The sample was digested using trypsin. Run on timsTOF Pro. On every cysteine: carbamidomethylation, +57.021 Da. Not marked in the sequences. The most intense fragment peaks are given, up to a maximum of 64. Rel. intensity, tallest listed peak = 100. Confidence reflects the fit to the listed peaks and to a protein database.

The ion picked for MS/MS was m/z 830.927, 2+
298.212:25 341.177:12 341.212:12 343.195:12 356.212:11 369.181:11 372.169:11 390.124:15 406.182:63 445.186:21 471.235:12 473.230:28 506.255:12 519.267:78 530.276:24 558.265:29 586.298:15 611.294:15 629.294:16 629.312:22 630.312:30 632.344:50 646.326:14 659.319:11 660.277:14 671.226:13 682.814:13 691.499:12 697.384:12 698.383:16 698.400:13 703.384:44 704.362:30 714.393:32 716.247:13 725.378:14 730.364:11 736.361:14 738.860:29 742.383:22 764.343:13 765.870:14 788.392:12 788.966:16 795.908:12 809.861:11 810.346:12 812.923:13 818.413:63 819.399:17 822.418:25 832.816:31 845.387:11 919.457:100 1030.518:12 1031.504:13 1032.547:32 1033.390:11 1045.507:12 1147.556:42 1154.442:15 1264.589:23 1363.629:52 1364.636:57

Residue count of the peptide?
It has 15 residues.

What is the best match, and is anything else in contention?
ALITDDLTDAIICAR
Confidence: 99%

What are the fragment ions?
{"b3": 298.212, "y3": 406.182, "ITDD internal": 445.186, "y4": 519.267, "b6-H2O": 611.294, "b6": 629.312, "y5": 632.344, "y6": 703.384, "a7": 714.393, "y13-NH3++": 730.364, "y13++": 738.860, "b7": 742.383, "y7": 818.413, "prec-NH3++": 822.418, "y8": 919.457, "y9": 1032.547, "y10": 1147.556, "y12": 1363.629, "y12 iso1": 1364.636}

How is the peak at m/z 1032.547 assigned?
The signal at m/z 1032.547 corresponds to y9, namely the last 9 residues (LTDAIICAR), charge 1+.

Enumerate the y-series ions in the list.
y3, y4, y5, y6, y7, y8, y9, y10, y12 and y13.

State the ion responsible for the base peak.
The peak at m/z 919.457 is the ion y8, which here means the last 8 residues (TDAIICAR), charge 1+.